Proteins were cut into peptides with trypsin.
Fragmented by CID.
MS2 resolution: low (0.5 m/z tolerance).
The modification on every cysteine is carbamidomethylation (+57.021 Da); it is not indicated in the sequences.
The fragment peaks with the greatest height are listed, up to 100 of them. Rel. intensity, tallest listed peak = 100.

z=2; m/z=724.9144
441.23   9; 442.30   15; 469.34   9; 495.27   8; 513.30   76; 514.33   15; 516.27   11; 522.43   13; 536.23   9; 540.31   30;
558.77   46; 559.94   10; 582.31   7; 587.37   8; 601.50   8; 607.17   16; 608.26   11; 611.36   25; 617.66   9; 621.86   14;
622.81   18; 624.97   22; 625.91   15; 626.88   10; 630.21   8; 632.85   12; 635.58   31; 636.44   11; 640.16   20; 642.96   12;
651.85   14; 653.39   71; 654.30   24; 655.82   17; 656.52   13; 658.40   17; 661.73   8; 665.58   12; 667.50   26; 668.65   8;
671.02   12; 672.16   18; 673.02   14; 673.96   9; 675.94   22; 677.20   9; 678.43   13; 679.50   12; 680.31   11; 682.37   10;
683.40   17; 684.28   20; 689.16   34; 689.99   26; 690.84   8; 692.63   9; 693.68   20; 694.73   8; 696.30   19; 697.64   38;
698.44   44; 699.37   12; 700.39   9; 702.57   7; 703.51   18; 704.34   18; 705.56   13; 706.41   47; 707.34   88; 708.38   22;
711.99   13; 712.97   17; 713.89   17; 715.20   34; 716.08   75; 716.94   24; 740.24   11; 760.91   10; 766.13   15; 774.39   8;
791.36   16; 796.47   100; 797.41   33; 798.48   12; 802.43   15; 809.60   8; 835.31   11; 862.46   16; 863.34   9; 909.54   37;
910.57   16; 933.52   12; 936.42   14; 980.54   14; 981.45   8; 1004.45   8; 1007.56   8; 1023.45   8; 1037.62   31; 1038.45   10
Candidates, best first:
1. VAAGLGAIAPDAPAVR	probable
PTMs: none
Formula: C64H109N19O19
Theoretical neutral mass: 1447.8147 Da
Error: -0.3 ppm
Cleavages seen: 6 of 15
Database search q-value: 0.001
Fragment ions: 442.30 y4 | 513.30 y5 | 796.47 y8 | 909.54 y9 | 980.54 y10 | 1037.62 y11 | 469.34 b6 | 540.31 b7 | 653.39 b8 | 936.42 b11 | 1007.56 b12 | 495.27 y5-18 | 611.36 y6-17 | 706.41 b9-18 | 716.08 p-18(2+) | 514.33 y5 iso1 | 654.30 b8 iso1 | 797.41 y8 iso1 | 910.57 y9 iso1 | 981.45 y10 iso1 | 1038.45 y11 iso1